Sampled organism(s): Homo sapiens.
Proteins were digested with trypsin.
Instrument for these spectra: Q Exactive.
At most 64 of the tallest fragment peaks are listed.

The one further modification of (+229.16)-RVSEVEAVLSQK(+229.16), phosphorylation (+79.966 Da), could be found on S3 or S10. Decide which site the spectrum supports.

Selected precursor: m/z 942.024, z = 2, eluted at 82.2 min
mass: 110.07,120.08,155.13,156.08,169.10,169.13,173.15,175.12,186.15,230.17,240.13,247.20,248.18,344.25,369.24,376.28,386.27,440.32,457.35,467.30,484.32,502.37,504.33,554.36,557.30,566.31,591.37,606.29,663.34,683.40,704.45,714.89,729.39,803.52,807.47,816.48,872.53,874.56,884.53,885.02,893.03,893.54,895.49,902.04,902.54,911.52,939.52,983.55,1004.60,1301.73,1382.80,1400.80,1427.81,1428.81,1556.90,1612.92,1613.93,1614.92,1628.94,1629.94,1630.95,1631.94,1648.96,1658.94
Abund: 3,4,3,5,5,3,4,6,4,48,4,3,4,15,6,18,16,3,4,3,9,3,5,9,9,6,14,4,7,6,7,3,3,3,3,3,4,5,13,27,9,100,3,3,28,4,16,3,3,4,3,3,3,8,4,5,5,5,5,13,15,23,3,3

S3 is the modified position, so the peptide reads (+229.16)-RVS(+79.97)EVEAVLSQK(+229.16). There is a fit between y3+ at 591.37, y4+ at 704.45 and y6+ at 874.56 and S3, and none between y3+ at 591.37, y4+ at 704.45 and y6+ at 874.56 and S10.

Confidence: near certain
Fragment annotation:
230.17: cleaved tag
376.28: y1+
386.27: b1+
457.35: a2+
504.33: y2+
554.36: b3-H3PO4+
591.37: y3+
683.40: b4-H3PO4+
704.45: y4+
803.52: y5+
874.56: y6+
893.03: parent-H3PO4++
911.52: b6-H3PO4+